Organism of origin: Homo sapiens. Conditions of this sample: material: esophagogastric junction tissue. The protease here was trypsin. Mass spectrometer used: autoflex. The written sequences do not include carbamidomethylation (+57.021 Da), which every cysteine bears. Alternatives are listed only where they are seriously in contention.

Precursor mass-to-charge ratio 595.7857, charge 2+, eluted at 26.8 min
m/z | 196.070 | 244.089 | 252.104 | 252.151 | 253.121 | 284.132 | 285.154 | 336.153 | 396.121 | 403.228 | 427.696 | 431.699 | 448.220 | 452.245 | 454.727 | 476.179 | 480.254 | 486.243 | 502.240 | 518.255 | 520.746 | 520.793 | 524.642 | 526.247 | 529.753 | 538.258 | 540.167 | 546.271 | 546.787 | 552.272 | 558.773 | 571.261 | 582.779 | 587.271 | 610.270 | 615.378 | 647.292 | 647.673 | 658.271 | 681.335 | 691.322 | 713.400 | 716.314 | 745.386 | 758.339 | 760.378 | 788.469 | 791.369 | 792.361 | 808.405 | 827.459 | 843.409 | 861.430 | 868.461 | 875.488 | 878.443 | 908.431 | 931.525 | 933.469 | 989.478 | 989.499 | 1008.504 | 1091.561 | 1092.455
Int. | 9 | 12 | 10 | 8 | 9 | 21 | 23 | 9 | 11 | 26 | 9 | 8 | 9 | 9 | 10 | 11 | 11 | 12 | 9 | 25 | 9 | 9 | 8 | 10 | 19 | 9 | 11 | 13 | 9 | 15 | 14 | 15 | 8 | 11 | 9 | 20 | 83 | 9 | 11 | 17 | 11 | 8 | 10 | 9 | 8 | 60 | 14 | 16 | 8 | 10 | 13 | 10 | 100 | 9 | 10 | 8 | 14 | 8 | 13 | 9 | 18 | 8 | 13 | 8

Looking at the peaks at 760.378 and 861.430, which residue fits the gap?
A difference of 101.052 is observed; it matches threonine (T), residue mass 101.048.

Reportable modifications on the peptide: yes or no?
No, none to report.

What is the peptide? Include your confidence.
GGSGATLEDLDR - very strong, 99%

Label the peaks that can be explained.
403.228  y_3+
518.255  y_4+
647.292  y_5+
760.378  y_6+
861.430  y_7+
989.499  y_9+
843.409  y_7-H2O+
486.243  y_9-H2O++
529.753  y_10-H2O++
587.271  precursor-NH3++

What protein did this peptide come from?
Breast cancer anti-estrogen resistance protein 1 (BCAR1, P56945), residues 567 to 578.

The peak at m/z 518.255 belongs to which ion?
m/z 518.255: y_4+, the last 4 residues (DLDR), charge 1+.

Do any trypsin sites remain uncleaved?
None present.